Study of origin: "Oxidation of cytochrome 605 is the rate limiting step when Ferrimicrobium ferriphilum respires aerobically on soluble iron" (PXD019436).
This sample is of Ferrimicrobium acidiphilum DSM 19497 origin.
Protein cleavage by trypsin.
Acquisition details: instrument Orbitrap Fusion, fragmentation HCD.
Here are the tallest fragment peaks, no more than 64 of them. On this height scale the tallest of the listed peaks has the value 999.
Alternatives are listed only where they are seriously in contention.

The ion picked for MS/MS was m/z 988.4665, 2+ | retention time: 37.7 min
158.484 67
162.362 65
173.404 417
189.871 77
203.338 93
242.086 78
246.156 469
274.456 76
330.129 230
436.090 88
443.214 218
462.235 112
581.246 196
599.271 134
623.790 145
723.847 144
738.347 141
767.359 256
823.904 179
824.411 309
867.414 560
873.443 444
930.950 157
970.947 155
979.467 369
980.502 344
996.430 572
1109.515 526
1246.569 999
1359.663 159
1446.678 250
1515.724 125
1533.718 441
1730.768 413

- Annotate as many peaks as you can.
  246.16 [y2] | 330.13 [b3] | 443.21 [b4] | 462.24 [y4] | 599.27 [b6-18] | 623.79 [y10^2] | 723.85 [y12^2] | 738.35 [y6] | 767.36 [y13^2] | 823.90 [y14^2] | 824.41 [y14^2 iso1] | 867.41 [b8] | 873.44 [y15^2] | 930.95 [y16^2] | 979.47 [precursor-18^2] | 980.50 [b9] | 996.43 [y8] | 1109.52 [y9] | 1246.57 [y10] | 1359.66 [y11] | 1446.68 [y12] | 1515.72 [y13-18] | 1533.72 [y13] | 1730.77 [b15]

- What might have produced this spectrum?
  #1 DDVLSSIHIEEFETDAR: 99%

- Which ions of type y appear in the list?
  y2, y4, y6, y8, y9, y10, y11, y12, y13, y14, y15 and y16.

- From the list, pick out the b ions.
  b3, b4, b8, b9 and b15.

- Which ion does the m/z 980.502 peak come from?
  The peak at m/z 980.502 is the ion b9, which here means the first 9 residues (DDVLSSIHI), charge 1+.

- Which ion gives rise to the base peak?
  The ion y10 accounts for m/z 1246.569: the last 10 residues (HIEEFETDAR), charge 1+.